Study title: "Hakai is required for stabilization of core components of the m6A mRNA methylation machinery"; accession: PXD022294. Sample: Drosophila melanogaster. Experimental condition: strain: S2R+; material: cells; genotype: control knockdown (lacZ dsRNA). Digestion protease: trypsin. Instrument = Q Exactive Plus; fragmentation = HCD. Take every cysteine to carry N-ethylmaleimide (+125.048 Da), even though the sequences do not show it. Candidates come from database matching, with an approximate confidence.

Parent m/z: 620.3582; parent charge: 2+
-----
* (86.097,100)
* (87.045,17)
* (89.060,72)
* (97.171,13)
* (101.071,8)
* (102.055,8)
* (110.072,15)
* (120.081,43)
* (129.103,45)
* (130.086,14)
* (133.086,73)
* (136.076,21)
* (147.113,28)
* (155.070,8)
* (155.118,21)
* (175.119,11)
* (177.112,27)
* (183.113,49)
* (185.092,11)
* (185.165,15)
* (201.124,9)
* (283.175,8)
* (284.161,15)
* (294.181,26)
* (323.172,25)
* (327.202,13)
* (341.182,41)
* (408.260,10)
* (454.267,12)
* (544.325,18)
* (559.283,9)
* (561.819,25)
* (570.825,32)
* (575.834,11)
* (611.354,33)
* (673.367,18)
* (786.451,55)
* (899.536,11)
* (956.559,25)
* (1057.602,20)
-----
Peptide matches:
1) [+26.0157]-VGTGILEHLFK [0.75]
Measured neutral mass: 1238.702 Da
Peak annotations: {"immonium L/I": 86.097, "immonium E": 102.055, "immonium H": 110.072, "immonium F": 120.081, "y1-18": 129.103, "y1-17": 130.086, "y1": 147.113, "a2": 155.118, "b2": 183.113, "b3": 284.161, "y2": 294.181, "b4-18": 323.172, "b4": 341.182, "b5": 454.267, "y4": 544.325, "precursor-18^2+": 611.354, "y5": 673.367, "y6": 786.451, "y7": 899.536, "y8": 956.559, "y9": 1057.602}